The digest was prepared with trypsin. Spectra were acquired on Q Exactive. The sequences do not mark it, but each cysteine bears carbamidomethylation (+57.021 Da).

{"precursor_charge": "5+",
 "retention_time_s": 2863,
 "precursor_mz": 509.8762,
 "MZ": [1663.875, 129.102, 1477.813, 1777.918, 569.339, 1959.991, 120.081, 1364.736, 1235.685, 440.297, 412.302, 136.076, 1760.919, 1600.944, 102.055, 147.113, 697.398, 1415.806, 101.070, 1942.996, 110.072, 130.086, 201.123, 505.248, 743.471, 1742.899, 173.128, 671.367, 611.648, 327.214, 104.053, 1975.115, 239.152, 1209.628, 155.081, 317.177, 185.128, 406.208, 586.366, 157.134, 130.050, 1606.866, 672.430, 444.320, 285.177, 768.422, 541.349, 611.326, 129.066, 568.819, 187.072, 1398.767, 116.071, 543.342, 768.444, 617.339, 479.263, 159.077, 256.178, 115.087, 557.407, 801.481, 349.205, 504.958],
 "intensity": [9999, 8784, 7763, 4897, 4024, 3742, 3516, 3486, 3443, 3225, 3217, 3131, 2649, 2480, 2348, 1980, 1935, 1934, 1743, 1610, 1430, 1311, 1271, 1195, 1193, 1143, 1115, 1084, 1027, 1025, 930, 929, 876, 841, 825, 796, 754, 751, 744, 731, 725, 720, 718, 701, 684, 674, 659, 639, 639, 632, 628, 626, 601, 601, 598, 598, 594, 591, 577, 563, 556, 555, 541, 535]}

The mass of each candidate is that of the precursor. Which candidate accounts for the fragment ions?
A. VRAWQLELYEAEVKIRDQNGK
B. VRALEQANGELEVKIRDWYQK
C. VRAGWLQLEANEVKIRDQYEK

Select B (VRALEQANGELEVKIRDWYQK). Match counts for b and y ions: 3 for A, 16 for B and 3 for C.

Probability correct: 0.99
Labelled peaks:
  101.07 imm Q
  102.06 imm E
  120.08 b_2-17^2
  129.10 y_1-18
  130.09 y_1-17
  136.08 imm Y
  147.11 y_1
  157.13 internal-AL-28
  159.08 internal-GE-28
  185.13 internal-AL
  187.07 internal-GE
  239.15 b_2-17
  256.18 b_2
  285.18 b_5^2
  327.21 b_3
  349.21 b_6^2
  412.30 a_4
  440.30 b_4
  541.35 a_5
  568.82 y_8^2
  569.34 b_5
  697.40 b_6
  768.44 b_7
  1235.69 y_9
  1364.74 y_10
  1477.81 y_11
  1606.87 y_12
  1663.88 y_13
  1760.92 y_14-17
  1777.92 y_14
  1959.99 y_16-17